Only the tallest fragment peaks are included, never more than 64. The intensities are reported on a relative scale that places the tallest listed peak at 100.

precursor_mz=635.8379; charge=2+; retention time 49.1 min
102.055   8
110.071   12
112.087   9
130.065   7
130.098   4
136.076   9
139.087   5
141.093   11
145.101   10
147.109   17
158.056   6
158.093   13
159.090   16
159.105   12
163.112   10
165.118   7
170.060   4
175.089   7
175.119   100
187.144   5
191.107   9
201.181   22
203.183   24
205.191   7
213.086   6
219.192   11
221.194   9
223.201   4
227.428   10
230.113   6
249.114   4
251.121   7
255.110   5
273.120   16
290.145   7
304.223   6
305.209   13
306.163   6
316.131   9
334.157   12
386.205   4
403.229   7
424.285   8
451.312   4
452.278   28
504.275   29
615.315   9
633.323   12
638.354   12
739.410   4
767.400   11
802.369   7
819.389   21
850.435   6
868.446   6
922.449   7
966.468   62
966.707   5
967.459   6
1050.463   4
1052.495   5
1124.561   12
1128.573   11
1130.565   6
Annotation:
* 102.055 = immonium E
* 112.087 = immonium R-17
* 158.093 = y1-17
* 159.090 = immonium W
* 175.119 = y1
* 273.120 = y2-17
* 290.145 = y2
* 305.209 = tag ion
* 386.205 = y3-17
* 403.229 = y3
* 424.285 = a1
* 452.278 = b1
* 504.275 = y4
* 615.315 = y5-18
* 633.323 = y5
* 638.354 = b2
* 739.410 = a3
* 767.400 = b3
* 802.369 = y6-17
* 819.389 = y6
* 850.435 = b4-18
* 868.446 = b4
Putative peptide: [+304.2054]-FWETLDR
How sure: 0.99
Other possibilities: none found
Mods: an iTRAQ 8-plex tag on the N-terminus; Chemical formula: C52[13C]7H87N14[15N]O16; Calculated monoisotopic mass: 1269.6660 Da; Precursor error: -3.8 ppm; Matched intensity: 46%; Residues whose order the peaks leave open: none

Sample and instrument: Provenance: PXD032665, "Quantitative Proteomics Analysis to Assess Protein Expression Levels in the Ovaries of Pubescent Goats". The sample was prepared from Capra hircus. Sample conditions: strain: Anhui white goat; material: ovary; itraq mix: prepubertal and pubertal ovaries. Proteolytic enzyme: trypsin. The instrument used was Q Exactive HF.